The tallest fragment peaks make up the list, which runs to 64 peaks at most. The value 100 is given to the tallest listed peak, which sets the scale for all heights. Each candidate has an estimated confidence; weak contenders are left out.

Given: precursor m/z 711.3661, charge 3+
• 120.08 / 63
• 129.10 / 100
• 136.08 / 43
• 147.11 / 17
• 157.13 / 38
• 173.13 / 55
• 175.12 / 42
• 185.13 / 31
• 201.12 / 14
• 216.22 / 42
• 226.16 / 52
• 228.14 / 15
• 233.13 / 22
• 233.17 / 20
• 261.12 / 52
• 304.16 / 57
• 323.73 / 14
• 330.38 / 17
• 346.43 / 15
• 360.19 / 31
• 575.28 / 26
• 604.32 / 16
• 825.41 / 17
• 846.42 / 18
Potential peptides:
1) SLPKPYVMLYDLHGVDER - 90%
Modified residues: none
Chemical formula: C97H150N24O28S
Explained intensity: 35%
Backbone bonds with an ion: 5 of 17
Precursor neutral mass: 2131.076 Da
Order not shown by the fragments: S1-L2, P3-D11, L12-H13, G14-D16
Ion assignments:
• 120.08 / 63 n/a
• 129.10 / 100 n/a
• 136.08 / 43 imm Y
• 147.11 / 17 n/a
• 157.13 / 38 n/a
• 173.13 / 55 a_2
• 175.12 / 42 y_1
• 185.13 / 31 n/a
• 201.12 / 14 b_2
• 216.22 / 42 n/a
• 226.16 / 52 n/a
• 228.14 / 15 n/a
• 233.13 / 22 n/a
• 233.17 / 20 n/a
• 261.12 / 52 n/a
• 304.16 / 57 y_2
• 323.73 / 14 n/a
• 330.38 / 17 n/a
• 346.43 / 15 n/a
• 360.19 / 31 PYV internal
• 575.28 / 26 y_5
• 604.32 / 16 n/a
• 825.41 / 17 y_7
• 846.42 / 18 n/a

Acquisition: The study covers Candida albicans and Proteus mirabilis HI4320. The study asks why coinfection of enterocytes with Candida albicans and Proteus mirabilis causes more host cell damage than either microbe alone. For proteomics, P. mirabilis was grown in plain cell culture medium (KBM) or in Candida-conditioned KBM (CCM) for 5 h. Bacterial pellets (proteome) and supernatants (secretome) were analysed to compare hemolysin HpmA abundance. Proteolytic enzyme: trypsin. Measurements were performed with Q Exactive HF as the instrument.